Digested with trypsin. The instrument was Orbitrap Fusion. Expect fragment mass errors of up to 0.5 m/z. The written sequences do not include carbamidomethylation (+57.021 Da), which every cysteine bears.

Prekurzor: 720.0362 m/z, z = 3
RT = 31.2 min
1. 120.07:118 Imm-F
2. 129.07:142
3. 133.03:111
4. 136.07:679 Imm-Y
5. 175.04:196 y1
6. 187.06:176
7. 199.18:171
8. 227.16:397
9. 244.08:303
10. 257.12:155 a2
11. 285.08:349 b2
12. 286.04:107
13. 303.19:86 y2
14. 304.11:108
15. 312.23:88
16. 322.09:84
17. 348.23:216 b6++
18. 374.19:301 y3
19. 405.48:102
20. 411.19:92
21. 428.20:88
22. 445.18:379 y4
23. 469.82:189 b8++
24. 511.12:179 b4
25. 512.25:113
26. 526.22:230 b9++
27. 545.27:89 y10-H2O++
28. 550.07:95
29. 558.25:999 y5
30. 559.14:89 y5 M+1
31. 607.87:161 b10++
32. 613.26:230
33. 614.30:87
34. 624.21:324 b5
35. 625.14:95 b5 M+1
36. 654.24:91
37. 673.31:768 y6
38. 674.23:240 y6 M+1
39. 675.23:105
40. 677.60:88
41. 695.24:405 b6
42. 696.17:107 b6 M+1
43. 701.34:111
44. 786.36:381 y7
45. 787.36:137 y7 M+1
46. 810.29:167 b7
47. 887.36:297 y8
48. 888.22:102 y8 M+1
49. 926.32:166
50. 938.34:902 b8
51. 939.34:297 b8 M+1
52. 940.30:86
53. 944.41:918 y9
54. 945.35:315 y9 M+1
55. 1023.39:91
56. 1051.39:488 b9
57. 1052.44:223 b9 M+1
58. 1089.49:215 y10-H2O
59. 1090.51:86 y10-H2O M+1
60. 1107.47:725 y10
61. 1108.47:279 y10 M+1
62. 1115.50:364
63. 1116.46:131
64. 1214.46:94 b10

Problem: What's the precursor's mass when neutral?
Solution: The calculation (m/z − 1.00728) × 3 returns 2157.087 Da.

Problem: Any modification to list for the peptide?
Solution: The answer is no.

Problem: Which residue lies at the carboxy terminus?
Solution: R = arginine.

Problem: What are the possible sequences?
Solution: HFPELADQIYGTLDIAAQR, secure